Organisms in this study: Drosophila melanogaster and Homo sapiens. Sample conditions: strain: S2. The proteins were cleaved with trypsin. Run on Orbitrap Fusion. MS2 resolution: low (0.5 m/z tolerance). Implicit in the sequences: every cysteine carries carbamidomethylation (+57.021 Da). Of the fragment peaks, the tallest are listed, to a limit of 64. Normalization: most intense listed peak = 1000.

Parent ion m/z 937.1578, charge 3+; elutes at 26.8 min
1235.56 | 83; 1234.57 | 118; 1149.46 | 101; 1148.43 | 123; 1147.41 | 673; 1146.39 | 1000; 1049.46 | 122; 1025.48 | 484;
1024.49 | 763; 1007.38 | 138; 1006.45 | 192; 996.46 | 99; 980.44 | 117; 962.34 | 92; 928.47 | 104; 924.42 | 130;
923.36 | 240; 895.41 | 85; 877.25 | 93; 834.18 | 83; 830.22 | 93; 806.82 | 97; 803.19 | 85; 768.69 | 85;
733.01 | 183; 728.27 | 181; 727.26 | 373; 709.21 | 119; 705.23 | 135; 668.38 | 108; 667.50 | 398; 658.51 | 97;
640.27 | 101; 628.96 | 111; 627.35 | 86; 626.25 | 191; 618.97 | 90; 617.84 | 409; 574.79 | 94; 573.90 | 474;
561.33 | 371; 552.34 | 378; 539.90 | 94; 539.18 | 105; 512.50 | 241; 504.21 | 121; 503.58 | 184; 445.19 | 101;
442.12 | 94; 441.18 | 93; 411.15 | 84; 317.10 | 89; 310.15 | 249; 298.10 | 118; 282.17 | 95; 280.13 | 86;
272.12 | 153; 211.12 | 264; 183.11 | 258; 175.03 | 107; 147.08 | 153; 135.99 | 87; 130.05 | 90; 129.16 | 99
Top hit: RQLEVTPVTPIVMAQPSQEMEQAVK
Estimated confidence: 0.99
Also possible: none in contention
Modifications: none
Theoretical neutral mass: 2808.4514 Da
Explained intensity: 60%
Bonds covered: 16 of 24
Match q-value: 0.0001
Precursor neutral mass: 2808.452 Da
Stretches of unproven order: R1-V5, P7-V8, A14-Q15, M20-E21, A23-V24
Explained peaks:
m/z 147.08: y1
m/z 317.10: y3
m/z 445.19: y4
m/z 561.33: b10^2+
m/z 573.90: y10^2+
m/z 617.84: b11^2+
m/z 626.25: b5
m/z 627.35: b5 iso1
m/z 667.50: b12^2+
m/z 705.23: y6
m/z 709.21: b6-H2O
m/z 727.26: b6
m/z 728.27: b6 iso1
m/z 733.01: b13^2+
m/z 834.18: y7
m/z 895.41: a8
m/z 923.36: b8
m/z 962.34: y8
m/z 996.46: a9
m/z 1006.45: b9-H2O
m/z 1024.49: b9
m/z 1025.48: b9 iso1
m/z 1049.46: y9
m/z 1146.39: y10
m/z 1147.41: y10 iso1
m/z 1234.57: b11
m/z 1235.56: b11 iso1